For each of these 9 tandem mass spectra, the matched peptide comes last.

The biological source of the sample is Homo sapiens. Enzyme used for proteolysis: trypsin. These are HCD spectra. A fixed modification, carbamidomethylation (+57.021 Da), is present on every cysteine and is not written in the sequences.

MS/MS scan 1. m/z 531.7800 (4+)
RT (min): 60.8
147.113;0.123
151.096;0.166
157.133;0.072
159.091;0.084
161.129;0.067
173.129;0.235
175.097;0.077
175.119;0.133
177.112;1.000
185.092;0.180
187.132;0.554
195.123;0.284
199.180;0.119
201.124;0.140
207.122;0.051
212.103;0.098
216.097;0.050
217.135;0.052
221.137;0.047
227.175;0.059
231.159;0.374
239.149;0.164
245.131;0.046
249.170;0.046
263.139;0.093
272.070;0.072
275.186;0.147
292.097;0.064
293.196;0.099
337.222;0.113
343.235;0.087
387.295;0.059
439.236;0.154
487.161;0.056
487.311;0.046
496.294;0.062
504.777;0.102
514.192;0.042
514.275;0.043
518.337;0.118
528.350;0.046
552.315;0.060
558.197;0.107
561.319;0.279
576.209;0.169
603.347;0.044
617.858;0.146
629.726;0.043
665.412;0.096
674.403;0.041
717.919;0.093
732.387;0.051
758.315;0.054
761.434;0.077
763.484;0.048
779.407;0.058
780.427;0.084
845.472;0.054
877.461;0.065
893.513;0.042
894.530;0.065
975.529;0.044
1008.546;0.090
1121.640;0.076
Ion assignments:
m/z 147.11: y1
m/z 343.24: y3
m/z 528.35: y5
m/z 665.41: y6
m/z 893.51: y8
m/z 1008.55: y9
m/z 504.78: y9++
m/z 1121.64: y10
m/z 561.32: y10++
m/z 617.86: y11++
m/z 674.40: y12++
m/z 717.92: y13++
m/z 576.21: b5
m/z 552.32: y10-H2O++
m/z 272.07: b2-H2O
m/z 487.16: b4-H2O
m/z 558.20: b5-H2O
m/z 758.32: b7-H2O
First choice: ECSQALSLILDIDHGKPVK picked at isotope +1 (fairly confident, 90%)

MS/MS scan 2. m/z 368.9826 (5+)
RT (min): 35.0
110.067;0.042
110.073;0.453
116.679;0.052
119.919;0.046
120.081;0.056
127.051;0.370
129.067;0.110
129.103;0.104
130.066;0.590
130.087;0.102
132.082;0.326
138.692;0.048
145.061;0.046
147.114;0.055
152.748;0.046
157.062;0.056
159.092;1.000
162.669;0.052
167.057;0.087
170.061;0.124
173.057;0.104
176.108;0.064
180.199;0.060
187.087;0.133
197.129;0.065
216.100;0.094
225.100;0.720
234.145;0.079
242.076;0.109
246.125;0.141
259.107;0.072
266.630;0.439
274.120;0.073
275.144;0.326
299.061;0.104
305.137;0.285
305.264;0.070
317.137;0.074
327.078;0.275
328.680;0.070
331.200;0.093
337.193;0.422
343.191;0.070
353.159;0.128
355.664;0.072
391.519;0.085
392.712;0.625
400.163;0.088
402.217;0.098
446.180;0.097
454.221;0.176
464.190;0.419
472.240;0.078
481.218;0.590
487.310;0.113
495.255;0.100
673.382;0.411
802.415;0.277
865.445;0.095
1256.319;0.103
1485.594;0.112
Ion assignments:
m/z 147.11: y1
m/z 234.15: y2
m/z 331.20: y3
m/z 673.38: y5
m/z 337.19: y5++
m/z 802.42: y6
m/z 225.10: b2
m/z 353.16: b3
m/z 481.22: b4
m/z 129.10: y1-H2O
m/z 130.09: y1-NH3
m/z 328.68: y5-NH3++
m/z 392.71: y6-H2O++
m/z 464.19: b4-NH3
m/z 145.06: internal GD-CO
m/z 173.06: internal GD
m/z 216.10: internal SQ
m/z 246.13: internal SW-CO
m/z 274.12: internal SW
m/z 343.19: internal WR
m/z 110.07: H immonium
m/z 159.09: W immonium
First choice: HSQQIGDSWEWRPSK (confident, 99%)

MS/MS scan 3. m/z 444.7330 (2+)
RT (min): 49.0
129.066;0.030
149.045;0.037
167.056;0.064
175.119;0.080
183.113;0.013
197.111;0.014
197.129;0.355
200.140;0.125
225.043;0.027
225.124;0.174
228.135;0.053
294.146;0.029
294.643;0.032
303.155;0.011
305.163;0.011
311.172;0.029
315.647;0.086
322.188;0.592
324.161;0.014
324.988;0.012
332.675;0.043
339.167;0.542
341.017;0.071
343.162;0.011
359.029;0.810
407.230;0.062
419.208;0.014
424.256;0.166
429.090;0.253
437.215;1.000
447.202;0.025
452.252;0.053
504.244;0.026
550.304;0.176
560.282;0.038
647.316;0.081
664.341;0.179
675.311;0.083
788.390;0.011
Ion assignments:
m/z 175.12: y1
m/z 322.19: y2
m/z 437.22: y3
m/z 550.30: y4
m/z 664.34: y5
m/z 332.68: y5++
m/z 225.12: b2
m/z 339.17: b3
m/z 452.25: b4
m/z 305.16: y2-NH3
m/z 419.21: y3-H2O
m/z 647.32: y5-NH3
m/z 324.16: y5-NH3++
m/z 197.13: a2
m/z 311.17: a3
m/z 424.26: a4
m/z 200.14: internal IN-CO
m/z 228.14: internal IN
m/z 343.16: internal NID
First choice: [Gln->pyro-Glu]-QINIDFR (confident, 99%)

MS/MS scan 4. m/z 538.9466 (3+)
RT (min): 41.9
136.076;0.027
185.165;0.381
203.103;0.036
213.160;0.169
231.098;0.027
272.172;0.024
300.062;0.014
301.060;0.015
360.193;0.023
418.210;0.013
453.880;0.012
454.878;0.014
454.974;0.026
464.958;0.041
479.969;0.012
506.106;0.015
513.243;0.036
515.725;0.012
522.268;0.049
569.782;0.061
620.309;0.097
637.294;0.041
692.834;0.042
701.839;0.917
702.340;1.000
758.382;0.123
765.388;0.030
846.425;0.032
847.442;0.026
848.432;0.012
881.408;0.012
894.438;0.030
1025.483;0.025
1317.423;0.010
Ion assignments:
m/z 272.17: y2
m/z 522.27: y4
m/z 637.29: y5
m/z 765.39: y6
m/z 894.44: y7
m/z 1025.48: y8
m/z 513.24: y8++
m/z 569.78: y9++
m/z 620.31: y10++
m/z 701.84: y11++
m/z 758.38: y12++
m/z 213.16: b2
m/z 418.21: y3-NH3
m/z 692.83: y11-H2O++
m/z 185.17: a2
m/z 136.08: Y immonium
m/z 702.34: y11++ isotope
First choice: VIYTLMEKDSYPR (confident, 99%)

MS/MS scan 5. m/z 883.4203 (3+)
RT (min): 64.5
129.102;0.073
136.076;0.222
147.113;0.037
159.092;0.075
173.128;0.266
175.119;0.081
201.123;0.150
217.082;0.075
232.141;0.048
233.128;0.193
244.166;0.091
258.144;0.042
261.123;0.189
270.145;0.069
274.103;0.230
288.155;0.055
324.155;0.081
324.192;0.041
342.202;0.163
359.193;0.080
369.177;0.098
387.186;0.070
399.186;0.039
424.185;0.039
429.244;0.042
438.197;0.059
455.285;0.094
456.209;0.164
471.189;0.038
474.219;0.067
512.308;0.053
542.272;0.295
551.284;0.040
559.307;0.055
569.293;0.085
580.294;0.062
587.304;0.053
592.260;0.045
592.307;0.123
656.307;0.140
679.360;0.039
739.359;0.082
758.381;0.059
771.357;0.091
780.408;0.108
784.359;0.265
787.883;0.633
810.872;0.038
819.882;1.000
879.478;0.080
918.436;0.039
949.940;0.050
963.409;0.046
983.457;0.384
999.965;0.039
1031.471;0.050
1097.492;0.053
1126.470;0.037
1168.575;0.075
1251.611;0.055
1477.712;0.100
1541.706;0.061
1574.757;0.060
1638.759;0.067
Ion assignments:
m/z 175.12: y1
m/z 542.27: y4
m/z 983.46: y9
m/z 1168.58: y11
m/z 1541.71: y14
m/z 771.36: y14++
m/z 1638.76: y15
m/z 819.88: y15++
m/z 949.94: y17++
m/z 1031.47: y18++
m/z 201.12: b2
m/z 288.16: b3
m/z 474.22: b5
m/z 587.30: b6
m/z 1251.61: y12-CH4SO
m/z 1477.71: y14-CH4SO
m/z 739.36: y14-CH4SO++
m/z 1574.76: y15-CH4SO
m/z 787.88: y15-CH4SO++
m/z 810.87: y15-H2O++
m/z 270.15: b3-H2O
m/z 399.19: b4-H2O
m/z 456.21: b5-H2O
m/z 569.29: b6-H2O
m/z 173.13: a2
m/z 559.31: a6
m/z 217.08: internal SE
m/z 233.13: internal YP-CO
m/z 261.12: internal YP
m/z 274.10: internal SEG
m/z 324.16: internal PPE
m/z 387.19: internal LSEG
m/z 424.19: internal YPY
m/z 471.19: internal PPEM[Oxidation]
m/z 656.31: internal PPEM[Oxidation]GK
m/z 136.08: Y immonium
First choice: SLSEGLYPYPPEM[Oxidation]GKPATGDFGYR (fairly confident, 90%)

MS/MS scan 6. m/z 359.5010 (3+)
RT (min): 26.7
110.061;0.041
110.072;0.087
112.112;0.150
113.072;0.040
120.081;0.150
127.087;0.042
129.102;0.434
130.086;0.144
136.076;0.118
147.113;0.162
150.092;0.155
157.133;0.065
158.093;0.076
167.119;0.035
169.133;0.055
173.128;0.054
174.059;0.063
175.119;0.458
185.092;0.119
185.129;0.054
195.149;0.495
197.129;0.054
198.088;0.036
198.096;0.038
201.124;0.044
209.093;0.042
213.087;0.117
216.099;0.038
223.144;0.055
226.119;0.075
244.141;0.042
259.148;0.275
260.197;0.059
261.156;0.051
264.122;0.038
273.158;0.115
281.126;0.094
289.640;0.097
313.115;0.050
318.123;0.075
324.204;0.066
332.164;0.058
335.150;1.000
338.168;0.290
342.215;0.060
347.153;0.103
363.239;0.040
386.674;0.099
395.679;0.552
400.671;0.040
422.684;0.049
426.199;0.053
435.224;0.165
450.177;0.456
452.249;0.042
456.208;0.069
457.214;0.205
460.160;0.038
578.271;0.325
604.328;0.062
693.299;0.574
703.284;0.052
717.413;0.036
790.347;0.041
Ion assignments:
m/z 175.12: y1
m/z 335.15: y2
m/z 450.18: y3
m/z 578.27: y4
m/z 289.64: y4++
m/z 693.30: y5
m/z 347.15: y5++
m/z 790.35: y6
m/z 395.68: y6++
m/z 264.12: y6+++
m/z 174.06: b1
m/z 158.09: y1-NH3
m/z 318.12: y2-NH3
m/z 281.13: y4-NH3++
m/z 386.67: y6-H2O++
m/z 259.15: a2
m/z 185.09: internal PD-CO
m/z 213.09: internal PD
m/z 456.21: internal PDKD
First choice: [Acetyl]-MLPDKDCR (confident, 99%)

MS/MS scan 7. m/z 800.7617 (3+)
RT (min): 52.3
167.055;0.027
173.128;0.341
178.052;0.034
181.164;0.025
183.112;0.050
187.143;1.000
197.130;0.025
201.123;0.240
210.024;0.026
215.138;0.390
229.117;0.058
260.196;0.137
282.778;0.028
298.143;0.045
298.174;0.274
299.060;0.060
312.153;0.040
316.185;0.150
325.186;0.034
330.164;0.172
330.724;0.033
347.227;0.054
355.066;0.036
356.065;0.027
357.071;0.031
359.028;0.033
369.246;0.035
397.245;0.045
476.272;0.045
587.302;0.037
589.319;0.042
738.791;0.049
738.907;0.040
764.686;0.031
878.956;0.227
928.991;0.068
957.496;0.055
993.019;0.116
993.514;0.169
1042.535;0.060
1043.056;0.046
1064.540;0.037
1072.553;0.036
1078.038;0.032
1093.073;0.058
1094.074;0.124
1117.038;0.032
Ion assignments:
m/z 260.20: y2
m/z 347.23: y3
m/z 476.27: y4
m/z 957.50: y8
m/z 878.96: y15++
m/z 993.02: y17++
m/z 1042.54: y18++
m/z 1093.07: y19++
m/z 215.14: b2
m/z 316.19: b3
m/z 587.30: y5-NH3
m/z 197.13: b2-H2O
m/z 298.17: b3-H2O
m/z 397.25: b4-H2O
m/z 187.14: a2
m/z 173.13: internal TV-CO
m/z 183.11: internal TV-H2O
m/z 201.12: internal TV
m/z 229.12: internal VE
m/z 312.15: internal TVE-H2O
m/z 330.16: internal TVE
m/z 993.51: y17++ isotope
First choice: TLTVEVSVETIRNPQQQESLK picked at isotope +1 (fairly confident, 90%)

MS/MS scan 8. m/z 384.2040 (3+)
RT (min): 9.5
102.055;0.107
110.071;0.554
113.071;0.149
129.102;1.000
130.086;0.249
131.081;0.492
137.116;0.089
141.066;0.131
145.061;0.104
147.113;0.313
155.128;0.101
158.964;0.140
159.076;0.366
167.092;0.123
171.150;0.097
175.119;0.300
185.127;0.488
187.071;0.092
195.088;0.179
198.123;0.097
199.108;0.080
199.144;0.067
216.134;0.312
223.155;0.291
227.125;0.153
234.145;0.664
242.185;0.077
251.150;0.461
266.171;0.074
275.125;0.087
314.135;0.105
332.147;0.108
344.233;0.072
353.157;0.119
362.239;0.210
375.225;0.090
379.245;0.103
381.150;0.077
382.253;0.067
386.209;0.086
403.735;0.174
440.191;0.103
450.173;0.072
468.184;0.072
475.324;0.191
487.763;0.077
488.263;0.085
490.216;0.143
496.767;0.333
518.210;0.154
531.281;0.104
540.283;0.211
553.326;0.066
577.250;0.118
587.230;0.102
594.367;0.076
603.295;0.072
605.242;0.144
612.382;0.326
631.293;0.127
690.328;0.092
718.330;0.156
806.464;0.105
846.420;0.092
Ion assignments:
m/z 147.11: y1
m/z 234.15: y2
m/z 362.24: y3
m/z 475.32: y4
m/z 612.38: y5
m/z 375.23: y6++
m/z 806.46: y7
m/z 403.74: y7++
m/z 496.77: y9++
m/z 540.28: y10++
m/z 159.08: b2
m/z 129.10: y1-H2O
m/z 130.09: y1-NH3
m/z 216.13: y2-H2O
m/z 344.23: y3-H2O
m/z 594.37: y5-H2O
m/z 487.76: y9-H2O++
m/z 531.28: y10-H2O++
m/z 141.07: b2-H2O
m/z 131.08: a2
m/z 145.06: internal SG
m/z 167.09: internal GH-CO
m/z 187.07: internal GE
m/z 195.09: internal GH
m/z 223.16: internal HL-CO
m/z 242.19: internal LK
m/z 251.15: internal HL
m/z 275.13: internal HH
m/z 332.15: internal GHH
m/z 379.25: internal HLK
m/z 381.15: internal GEGH
m/z 102.06: E immonium
m/z 110.07: H immonium
m/z 488.26: y9-H2O++ isotope
First choice: ASGEGHHLKSK (confident, 99%)

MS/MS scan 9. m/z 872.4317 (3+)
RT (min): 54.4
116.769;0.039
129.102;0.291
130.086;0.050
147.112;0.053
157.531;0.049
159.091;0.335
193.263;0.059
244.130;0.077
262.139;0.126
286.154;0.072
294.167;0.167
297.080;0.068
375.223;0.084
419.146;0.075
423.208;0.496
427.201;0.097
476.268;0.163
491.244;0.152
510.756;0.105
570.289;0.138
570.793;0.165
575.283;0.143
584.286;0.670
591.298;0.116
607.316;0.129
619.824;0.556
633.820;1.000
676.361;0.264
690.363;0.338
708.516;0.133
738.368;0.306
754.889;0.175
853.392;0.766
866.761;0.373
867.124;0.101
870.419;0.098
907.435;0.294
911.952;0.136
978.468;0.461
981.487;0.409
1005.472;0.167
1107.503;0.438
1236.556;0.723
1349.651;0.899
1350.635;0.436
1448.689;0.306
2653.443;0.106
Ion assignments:
m/z 147.11: y1
m/z 262.14: y2
m/z 375.22: y3
m/z 476.27: y4
m/z 607.32: y5
m/z 907.44: y7
m/z 978.47: y8
m/z 1107.50: y9
m/z 1236.56: y10
m/z 1349.65: y11
m/z 1448.69: y12
m/z 294.17: b2
m/z 423.21: b3
m/z 591.30: b5
m/z 738.37: b6
m/z 853.39: b7
m/z 427.20: b7++
m/z 981.49: b8
m/z 491.24: b8++
m/z 584.29: b9++
m/z 633.82: b10++
m/z 690.36: b11++
m/z 754.89: b12++
m/z 911.95: b15++
m/z 129.10: y1-H2O
m/z 130.09: y1-NH3
m/z 244.13: y2-H2O
m/z 575.28: b9-H2O++
m/z 866.76: precursor-NH3+++
m/z 286.15: internal WV
m/z 159.09: W immonium
First choice: RHEPAFDKWVIEEANWMTLDK (confident, 99%)